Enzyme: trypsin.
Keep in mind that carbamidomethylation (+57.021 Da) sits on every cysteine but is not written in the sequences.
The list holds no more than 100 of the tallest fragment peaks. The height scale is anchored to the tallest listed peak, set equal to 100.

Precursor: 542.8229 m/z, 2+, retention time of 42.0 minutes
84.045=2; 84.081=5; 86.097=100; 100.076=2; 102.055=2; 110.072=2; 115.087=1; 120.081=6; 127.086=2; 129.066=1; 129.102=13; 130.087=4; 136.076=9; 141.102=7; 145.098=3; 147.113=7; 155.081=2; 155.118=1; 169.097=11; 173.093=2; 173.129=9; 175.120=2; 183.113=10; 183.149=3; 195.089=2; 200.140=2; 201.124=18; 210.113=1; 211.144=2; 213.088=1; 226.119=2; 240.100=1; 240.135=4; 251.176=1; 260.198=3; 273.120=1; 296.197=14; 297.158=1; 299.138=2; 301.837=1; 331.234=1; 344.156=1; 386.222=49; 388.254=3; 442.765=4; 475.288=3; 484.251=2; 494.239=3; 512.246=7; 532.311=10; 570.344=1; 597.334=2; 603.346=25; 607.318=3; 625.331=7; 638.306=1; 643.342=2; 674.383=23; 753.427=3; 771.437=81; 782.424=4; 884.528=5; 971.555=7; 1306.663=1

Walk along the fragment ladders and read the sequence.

The precursor's neutral mass is 1083.631 Da, given m/z 542.8229 and charge 2+.

y series, reading in from the C-terminus, initial value water plus a proton (19.018):
y1 147.113: +128.095 = K
y2 260.198: +113.085 = L/I
y3 331.234: +71.036 = A
y4 388.254: +57.020 = G
y5 475.288: +87.034 = S
y6 532.311: +57.023 = G
y7 603.346: +71.035 = A
y8 674.383: +71.037 = A
y9 771.437: +97.054 = P
y10 884.528: +113.091 = L/I
y11 971.555: +87.027 = S
From the end of the y ladder to the whole peptide (MH+): 113.08 = L/I

Record: peptide ISLPAAGSGALK, matched; mass 1083.629 Da, calculated. Telling L from I takes more than these masses.

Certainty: near certain
Interpreted peaks: Imm-K-NH3 at 84.081, Imm-L/I at 86.097, internal AG at 129.066, y1-H2O at 129.102, y1-NH3 at 130.087, internal PA-CO at 141.102, y1 at 147.113, internal PA at 169.097, a2 at 173.129, b2-H2O at 183.113, internal LP-CO at 183.149, b2 at 201.124, internal LP at 211.144, internal PAA at 240.135, y2 at 260.198, internal AGSG at 273.120, b3-H2O at 296.197, internal PAAG at 297.158, y3 at 331.234, y9²⁺ at 386.222, y4 at 388.254, y10²⁺ at 442.765, y5 at 475.288, y6 at 532.311, y7 at 603.346, y8 at 674.383, y9-H2O at 753.427, y9 at 771.437, y10 at 884.528, y11 at 971.555